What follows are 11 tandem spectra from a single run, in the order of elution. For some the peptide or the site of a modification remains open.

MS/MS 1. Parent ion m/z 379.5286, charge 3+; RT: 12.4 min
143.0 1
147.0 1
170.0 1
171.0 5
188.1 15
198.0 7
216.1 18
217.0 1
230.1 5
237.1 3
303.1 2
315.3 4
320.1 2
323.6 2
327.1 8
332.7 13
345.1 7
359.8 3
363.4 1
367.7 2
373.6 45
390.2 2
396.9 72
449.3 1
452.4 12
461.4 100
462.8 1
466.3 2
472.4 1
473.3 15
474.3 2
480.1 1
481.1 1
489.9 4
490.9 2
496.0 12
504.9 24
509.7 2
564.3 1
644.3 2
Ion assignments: none
Hits: unknown

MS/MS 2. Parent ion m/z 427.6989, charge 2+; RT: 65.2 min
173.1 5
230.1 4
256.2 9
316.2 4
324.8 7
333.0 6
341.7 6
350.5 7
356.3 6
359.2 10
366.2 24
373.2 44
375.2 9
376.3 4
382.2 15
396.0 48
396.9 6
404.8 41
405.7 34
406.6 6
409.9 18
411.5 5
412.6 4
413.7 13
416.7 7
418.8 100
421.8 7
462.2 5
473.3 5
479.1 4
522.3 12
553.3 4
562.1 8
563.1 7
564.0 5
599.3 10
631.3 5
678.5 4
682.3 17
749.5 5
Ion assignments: none
Hits: unidentified

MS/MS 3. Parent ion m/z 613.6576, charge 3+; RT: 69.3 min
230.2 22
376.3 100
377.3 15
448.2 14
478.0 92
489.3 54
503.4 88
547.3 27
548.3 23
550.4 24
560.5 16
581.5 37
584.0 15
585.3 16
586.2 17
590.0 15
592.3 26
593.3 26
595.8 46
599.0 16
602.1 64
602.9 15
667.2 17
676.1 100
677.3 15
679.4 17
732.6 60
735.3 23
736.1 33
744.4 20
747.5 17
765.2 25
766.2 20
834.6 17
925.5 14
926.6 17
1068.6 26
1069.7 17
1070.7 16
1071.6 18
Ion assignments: b11++ at 676.1, y1 at 376.3, b8++ at 503.4, b12++ at 732.6, y2 at 489.3, b6 at 744.4, y4 at 747.5, y5 at 834.6, y1 M+1 at 377.3, y8++ at 584.0
Hits:
1. [+229.1629]-TAAEAANM[+15.9949]SEELK[+229.1629], 0.99

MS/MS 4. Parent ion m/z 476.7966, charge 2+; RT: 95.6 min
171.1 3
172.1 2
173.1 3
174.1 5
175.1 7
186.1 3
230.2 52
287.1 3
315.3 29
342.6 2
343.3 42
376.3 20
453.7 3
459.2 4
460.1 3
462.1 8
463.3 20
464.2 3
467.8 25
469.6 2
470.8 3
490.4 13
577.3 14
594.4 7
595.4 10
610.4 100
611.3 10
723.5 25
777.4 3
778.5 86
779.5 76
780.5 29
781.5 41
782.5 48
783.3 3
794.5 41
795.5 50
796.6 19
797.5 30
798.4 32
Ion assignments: none
Hits: none found

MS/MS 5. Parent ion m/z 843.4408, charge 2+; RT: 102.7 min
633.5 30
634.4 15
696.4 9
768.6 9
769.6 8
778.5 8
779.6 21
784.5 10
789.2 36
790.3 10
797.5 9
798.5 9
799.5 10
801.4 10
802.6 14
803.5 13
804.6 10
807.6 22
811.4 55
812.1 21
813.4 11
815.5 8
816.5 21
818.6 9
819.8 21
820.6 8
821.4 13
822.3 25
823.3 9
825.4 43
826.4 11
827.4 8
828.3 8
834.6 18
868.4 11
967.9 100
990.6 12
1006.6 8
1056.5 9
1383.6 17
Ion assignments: none
Hits: none found

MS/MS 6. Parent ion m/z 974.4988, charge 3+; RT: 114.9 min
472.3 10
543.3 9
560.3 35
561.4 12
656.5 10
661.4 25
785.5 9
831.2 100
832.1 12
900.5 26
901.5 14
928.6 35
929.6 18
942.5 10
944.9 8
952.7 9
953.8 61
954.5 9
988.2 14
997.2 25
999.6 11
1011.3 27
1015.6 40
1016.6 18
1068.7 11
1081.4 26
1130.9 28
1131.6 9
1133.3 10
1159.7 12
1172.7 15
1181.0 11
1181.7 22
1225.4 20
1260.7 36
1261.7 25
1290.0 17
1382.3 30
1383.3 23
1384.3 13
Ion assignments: none
Hits: unidentified

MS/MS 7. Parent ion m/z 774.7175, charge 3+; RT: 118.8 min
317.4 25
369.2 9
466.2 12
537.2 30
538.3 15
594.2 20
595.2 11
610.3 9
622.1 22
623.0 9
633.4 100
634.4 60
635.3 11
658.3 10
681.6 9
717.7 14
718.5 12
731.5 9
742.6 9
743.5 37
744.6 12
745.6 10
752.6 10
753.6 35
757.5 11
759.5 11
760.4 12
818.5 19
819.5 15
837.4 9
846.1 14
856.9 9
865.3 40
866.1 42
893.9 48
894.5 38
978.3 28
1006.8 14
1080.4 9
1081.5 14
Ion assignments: none
Hits: unknown

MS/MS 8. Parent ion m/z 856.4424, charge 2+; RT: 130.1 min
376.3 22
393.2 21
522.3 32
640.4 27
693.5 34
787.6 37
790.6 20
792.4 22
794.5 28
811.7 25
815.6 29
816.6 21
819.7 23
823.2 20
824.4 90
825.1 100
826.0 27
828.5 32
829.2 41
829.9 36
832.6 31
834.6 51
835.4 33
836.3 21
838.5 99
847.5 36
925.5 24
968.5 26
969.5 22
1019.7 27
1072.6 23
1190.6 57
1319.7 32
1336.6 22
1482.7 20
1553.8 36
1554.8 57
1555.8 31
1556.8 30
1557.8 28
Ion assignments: y9 at 1190.6, y4 at 787.6, precursor-H2O++ at 847.5, b5 at 693.5, y10 at 1319.7, b2 at 522.3, b6 at 794.5, y3 at 640.4, y6 at 1019.7, b7 at 925.5, b8 at 1072.6, y1 at 376.3, b10 at 1336.6, b1 at 393.2
Hits:
1. [+229.1629]-YEGGGTMFTYK[+229.1629], 0.99

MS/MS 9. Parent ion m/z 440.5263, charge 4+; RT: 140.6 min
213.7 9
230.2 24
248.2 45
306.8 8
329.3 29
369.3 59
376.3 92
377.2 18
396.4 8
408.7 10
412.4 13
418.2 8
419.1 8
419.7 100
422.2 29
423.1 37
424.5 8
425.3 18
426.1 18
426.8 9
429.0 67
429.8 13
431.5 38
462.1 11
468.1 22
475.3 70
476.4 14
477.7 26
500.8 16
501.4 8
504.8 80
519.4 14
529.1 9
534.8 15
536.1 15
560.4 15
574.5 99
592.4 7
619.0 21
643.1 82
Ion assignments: none
Hits: not identified

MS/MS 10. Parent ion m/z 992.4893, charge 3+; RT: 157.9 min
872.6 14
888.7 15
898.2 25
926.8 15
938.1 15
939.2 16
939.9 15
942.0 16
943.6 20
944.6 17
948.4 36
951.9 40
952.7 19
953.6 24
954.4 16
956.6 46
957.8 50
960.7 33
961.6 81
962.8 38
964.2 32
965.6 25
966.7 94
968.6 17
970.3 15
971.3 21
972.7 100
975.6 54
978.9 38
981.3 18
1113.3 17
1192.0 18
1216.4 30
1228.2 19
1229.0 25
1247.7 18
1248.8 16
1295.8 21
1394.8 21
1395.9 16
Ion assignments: none
Hits: none found

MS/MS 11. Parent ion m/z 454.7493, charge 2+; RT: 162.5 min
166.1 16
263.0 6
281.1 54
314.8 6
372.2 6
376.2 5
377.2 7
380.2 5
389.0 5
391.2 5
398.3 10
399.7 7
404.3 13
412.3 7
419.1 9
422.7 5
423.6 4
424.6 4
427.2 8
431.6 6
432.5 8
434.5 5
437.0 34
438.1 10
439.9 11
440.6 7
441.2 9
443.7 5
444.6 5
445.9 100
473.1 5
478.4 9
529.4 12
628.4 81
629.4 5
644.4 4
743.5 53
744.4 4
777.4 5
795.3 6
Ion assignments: none
Hits: not identified

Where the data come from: The sample was prepared from Mus musculus. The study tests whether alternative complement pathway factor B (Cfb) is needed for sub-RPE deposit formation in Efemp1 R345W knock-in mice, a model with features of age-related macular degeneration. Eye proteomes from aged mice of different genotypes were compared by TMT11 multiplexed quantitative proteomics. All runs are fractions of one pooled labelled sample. The digesting enzyme was trypsin. The spectra come from Orbitrap Fusion Lumos, and fragmentation was by CID. The fragment scans are low resolution (about ±0.5 m/z).